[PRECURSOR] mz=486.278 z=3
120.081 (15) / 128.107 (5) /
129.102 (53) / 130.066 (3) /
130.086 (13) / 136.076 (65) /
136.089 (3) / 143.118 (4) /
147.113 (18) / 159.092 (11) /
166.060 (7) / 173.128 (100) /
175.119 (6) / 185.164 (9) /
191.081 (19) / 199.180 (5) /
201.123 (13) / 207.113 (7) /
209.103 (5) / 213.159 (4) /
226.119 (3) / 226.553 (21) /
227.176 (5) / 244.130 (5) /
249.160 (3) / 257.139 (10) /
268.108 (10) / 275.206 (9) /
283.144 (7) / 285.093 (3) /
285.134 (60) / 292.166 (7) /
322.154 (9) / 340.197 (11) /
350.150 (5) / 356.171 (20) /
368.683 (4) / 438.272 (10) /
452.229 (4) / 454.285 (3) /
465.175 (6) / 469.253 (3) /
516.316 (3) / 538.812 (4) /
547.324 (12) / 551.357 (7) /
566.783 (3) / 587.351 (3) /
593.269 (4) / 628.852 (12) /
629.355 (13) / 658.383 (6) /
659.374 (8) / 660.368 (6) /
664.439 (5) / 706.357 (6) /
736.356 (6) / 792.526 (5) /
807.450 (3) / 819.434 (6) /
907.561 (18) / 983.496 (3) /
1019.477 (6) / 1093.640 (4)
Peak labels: {"147.113": "y1", "275.206": "y2", "438.272": "y3", "551.357": "y4", "664.439": "y5", "792.526": "y6", "907.561": "y7", "454.285": "y7 2+", "1093.640": "y8", "547.324": "y8 2+", "628.852": "y9 2+", "201.123": "b2", "129.102": "y1-H2O", "130.086": "y1-NH3", "538.812": "y8-NH3 2+", "173.128": "a2", "199.180": "int. II-CO", "227.176": "int. II", "244.130": "int. DK", "292.166": "int. YK", "322.154": "int. YW-CO", "350.150": "int. YW", "465.175": "int. YWD", "593.269": "int. YWDK", "136.076": "Imm-Y", "159.092": "Imm-W", "629.355": "y9 2+ M+1"}
Call: SLYWDKIIYKK
Confidence: 99%
Other candidates: none close
Mods: none
Molecular formula: C72H109N15O17
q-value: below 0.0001
From protein: CRISPR-associated protein, Cmr6 family (Ferpe_1532, H9UDK7)
Residues whose order the peaks leave open: S1-L2

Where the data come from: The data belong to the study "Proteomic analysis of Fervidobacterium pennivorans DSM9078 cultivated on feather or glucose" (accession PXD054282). The sample derives from Fervidobacterium pennivorans DSM 9078. Experimental condition: strain: DSM 9078; genome: CP003260. Digestion: trypsin. The instrument was Orbitrap Exploris 480.